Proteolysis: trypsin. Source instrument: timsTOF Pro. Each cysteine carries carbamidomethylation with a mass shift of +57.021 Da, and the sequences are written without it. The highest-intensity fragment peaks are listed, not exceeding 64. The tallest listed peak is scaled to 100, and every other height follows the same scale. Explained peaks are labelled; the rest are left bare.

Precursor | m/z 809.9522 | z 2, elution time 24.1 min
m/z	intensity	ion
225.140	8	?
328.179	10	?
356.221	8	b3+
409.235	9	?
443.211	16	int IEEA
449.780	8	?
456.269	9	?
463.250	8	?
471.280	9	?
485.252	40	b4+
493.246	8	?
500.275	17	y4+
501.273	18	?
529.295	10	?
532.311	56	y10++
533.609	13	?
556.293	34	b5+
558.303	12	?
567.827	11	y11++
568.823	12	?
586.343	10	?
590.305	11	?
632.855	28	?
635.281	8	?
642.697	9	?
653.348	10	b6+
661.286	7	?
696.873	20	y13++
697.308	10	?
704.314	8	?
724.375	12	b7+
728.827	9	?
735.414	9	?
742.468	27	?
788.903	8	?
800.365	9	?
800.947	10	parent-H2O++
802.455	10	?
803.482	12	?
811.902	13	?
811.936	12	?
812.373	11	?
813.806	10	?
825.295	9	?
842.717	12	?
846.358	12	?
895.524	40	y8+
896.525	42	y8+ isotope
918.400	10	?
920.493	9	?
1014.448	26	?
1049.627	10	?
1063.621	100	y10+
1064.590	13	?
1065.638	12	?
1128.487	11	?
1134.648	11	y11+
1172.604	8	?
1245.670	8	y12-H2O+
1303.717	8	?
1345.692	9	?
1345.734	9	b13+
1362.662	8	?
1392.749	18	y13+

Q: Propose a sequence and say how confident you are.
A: IIEEAPAPGIKPEVR 99%

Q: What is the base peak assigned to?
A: Ion: y10+. m/z: 1063.621. Corresponds to the last 10 residues (PAPGIKPEVR), charge 1+.

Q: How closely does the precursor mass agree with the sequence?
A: The calculated m/z equals 809.9618; accordingly, the error equals -11.8 ppm.

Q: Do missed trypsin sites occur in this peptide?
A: No site was missed.

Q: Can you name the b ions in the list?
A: b3, b4, b5, b6, b7 and b13.